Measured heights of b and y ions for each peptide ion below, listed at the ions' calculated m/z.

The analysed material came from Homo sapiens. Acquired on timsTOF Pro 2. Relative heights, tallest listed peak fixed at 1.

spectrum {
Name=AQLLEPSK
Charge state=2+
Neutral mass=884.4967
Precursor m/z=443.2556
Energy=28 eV
#Peak m/z	Intensity	assignment
234.14	0.22	y2
313.19	0.31	b3
331.20	1.00	y3
460.24	0.20	y4
555.31	0.23	b5
573.32	0.29	y5
652.37	0.15	b6
686.41	0.58	y6
814.47	0.09	y7
}

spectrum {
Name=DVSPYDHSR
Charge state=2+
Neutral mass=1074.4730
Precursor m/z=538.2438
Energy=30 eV
#Peak m/z	Intensity	assignment
262.15	0.10	y2
302.13	0.27	b3
399.21	0.43	y3
514.24	0.49	y4
677.28	0.23	b6
677.30	0.12	y5
774.35	1.00	y6
861.38	0.40	y7
}

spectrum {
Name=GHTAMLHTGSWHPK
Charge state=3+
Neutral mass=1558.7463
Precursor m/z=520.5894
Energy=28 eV
#Peak m/z	Intensity	assignment
195.09	0.24	b2
244.17	0.23	y2
296.14	0.48	b3
327.67	0.68	y5++
356.18	0.71	y6++
367.17	1.00	b4
374.68	0.51	b7++
381.22	0.11	y3
475.24	0.67	y8++
497.23	0.14	b10++
498.21	0.38	b5
531.78	0.61	y9++
567.30	0.53	y4
597.30	0.38	y10++
611.30	0.85	b6
632.82	0.52	y11++
654.34	0.24	y5
658.80	0.70	b12++
683.34	0.63	y12++
711.36	0.52	y6
748.36	0.37	b7
812.40	0.74	y7
849.40	0.10	b8
949.46	0.11	y8
993.46	0.26	b10
1179.54	0.10	b11
}

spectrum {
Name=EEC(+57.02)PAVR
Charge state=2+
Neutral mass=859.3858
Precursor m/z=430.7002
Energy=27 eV
#Peak m/z	Intensity	assignment
274.19	0.20	y2
345.22	0.06	y3
442.28	1.00	y4
602.31	0.22	y5
731.35	0.11	y6
}

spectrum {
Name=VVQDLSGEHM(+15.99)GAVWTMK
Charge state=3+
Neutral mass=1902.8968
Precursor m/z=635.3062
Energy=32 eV
#Peak m/z	Intensity	assignment
278.15	0.47	y2
327.20	0.23	b3
379.20	0.38	y3
442.23	0.29	b4
470.22	0.26	y8++
538.75	0.54	y9++
565.28	0.15	y4
585.27	0.49	b11++
603.28	0.24	y10++
631.79	0.29	y11++
642.35	0.12	b6
664.35	0.11	y5
670.32	0.13	b13++
675.30	0.63	y12++
731.84	0.26	y13++
789.36	0.56	y14++
792.41	0.11	y7
813.88	0.31	b15++
853.39	1.00	y15++
902.92	0.29	y16++
939.44	0.45	y8
1076.50	0.23	y9
}